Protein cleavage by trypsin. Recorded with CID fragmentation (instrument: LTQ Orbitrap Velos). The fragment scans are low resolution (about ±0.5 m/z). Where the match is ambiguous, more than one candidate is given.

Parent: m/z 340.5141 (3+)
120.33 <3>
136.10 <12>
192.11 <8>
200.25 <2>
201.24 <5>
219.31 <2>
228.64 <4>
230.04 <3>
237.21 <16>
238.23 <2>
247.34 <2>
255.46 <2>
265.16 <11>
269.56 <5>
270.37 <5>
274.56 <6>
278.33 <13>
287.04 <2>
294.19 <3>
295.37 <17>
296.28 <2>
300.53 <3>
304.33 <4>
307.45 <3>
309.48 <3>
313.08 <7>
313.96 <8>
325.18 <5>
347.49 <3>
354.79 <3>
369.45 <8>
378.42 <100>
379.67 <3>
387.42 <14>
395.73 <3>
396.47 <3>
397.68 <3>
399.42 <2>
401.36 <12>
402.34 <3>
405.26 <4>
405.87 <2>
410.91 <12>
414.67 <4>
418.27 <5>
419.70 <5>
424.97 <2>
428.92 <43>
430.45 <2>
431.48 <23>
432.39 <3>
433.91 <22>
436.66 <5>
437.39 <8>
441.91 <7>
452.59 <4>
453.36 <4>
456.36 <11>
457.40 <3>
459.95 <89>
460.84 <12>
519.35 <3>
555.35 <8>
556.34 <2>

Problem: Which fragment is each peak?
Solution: 136.10 = Y immonium, 237.21 = a2, 265.16 = b2, 278.33 = y5++, 378.42 = y7++, 428.92 = y8++, 456.36 = y4, 457.40 = y4 13C, 555.35 = y5, 556.34 = y5 13C

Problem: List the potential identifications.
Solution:
1. YTSLVGHSR | 95%

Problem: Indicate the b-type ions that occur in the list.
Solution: b2.

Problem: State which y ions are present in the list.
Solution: y4, y5, y7 and y8.

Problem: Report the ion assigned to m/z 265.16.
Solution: m/z 265.16, ion b2, the first 2 residues (YT), charge 1+.

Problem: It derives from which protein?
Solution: Chlorophyllase-1 (CLH1, O22527), residues 131 to 139 (shared; other genes: 1).